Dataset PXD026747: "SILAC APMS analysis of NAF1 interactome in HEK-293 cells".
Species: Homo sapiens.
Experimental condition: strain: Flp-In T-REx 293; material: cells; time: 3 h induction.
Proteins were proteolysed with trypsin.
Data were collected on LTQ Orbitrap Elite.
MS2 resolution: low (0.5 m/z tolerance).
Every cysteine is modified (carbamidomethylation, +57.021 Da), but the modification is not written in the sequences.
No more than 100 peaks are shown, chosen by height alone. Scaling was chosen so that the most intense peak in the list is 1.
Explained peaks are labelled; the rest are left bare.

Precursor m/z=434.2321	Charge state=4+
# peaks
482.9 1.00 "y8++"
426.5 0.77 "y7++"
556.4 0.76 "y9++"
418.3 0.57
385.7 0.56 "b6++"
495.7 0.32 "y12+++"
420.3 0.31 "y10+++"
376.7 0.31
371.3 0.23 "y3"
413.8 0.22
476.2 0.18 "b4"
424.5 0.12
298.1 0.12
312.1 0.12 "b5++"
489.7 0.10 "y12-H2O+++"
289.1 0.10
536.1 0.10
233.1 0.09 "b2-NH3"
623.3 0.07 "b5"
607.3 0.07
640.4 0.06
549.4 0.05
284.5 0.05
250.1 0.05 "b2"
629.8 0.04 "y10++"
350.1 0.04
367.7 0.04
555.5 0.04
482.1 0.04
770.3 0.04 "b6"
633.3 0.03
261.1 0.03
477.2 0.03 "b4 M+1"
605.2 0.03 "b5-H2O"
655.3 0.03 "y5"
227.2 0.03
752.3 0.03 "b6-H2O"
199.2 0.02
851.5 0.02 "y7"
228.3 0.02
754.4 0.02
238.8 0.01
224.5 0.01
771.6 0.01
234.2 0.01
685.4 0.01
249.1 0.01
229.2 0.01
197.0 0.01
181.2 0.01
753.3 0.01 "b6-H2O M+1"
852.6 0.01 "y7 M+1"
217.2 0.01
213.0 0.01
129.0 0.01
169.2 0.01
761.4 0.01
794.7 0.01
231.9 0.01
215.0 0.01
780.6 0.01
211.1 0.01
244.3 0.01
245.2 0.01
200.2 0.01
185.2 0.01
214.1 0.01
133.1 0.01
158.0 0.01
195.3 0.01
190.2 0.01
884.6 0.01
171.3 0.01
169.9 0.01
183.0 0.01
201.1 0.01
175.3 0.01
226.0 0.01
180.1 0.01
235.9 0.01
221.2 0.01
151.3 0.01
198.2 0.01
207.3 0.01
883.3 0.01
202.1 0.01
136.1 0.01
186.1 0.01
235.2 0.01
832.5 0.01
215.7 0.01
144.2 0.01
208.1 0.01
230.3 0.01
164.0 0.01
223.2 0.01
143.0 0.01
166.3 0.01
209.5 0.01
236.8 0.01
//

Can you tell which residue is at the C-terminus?
Residue: lysine (K).

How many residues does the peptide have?
14 residues in total.

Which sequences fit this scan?
SR[Label:13C(6)]PEFM[Oxidation]LPVHFYGK[Label:2H(4)] 99%

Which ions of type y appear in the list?
y3, y5, y7, y8, y9, y10 and y12.

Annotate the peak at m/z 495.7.
The signal at m/z 495.7 corresponds to y12+++, namely the last 12 residues (PEFMLPVHFYGK), charge 3+.